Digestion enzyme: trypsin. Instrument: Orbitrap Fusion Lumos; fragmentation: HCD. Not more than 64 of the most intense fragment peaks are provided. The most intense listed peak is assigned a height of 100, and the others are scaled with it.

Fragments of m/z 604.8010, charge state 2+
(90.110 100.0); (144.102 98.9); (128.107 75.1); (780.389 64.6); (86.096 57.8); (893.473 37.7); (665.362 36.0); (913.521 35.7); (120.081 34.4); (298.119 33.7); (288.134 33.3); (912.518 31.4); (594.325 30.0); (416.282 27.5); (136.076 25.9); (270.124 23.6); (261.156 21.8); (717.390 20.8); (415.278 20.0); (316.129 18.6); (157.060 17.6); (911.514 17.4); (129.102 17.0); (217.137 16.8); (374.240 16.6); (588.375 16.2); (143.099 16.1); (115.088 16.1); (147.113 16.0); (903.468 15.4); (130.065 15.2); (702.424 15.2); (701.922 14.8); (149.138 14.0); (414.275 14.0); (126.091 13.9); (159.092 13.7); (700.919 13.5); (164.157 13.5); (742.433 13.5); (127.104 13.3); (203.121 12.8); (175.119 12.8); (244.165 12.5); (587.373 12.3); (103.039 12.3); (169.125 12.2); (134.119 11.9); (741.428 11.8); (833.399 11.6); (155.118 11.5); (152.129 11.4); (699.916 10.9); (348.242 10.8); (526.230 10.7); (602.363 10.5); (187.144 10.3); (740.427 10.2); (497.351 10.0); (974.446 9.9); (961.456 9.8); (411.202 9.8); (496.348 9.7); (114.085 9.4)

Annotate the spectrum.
{"imm. L/I": 86.096, "y1-H2O+": 129.102, "imm. Y": 136.076, "y1+": 147.113, "imm. W": 159.092, "y2+": 261.156, "a2+": 288.134, "b2-H2O+": 298.119, "b2+": 316.129, "y3+": 374.240, "b3-H2O+": 411.202, "b4-H2O+": 526.230, "y5+": 594.325, "y6+": 665.362, "y7+": 780.389, "y8+": 893.473}

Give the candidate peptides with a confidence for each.
EWLDAGYLNK
Assignment confidence: confident, 99%

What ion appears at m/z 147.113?
The annotation at m/z 147.113 is y1+, which stands for the last residue (K), charge 1+.

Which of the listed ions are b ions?
b2.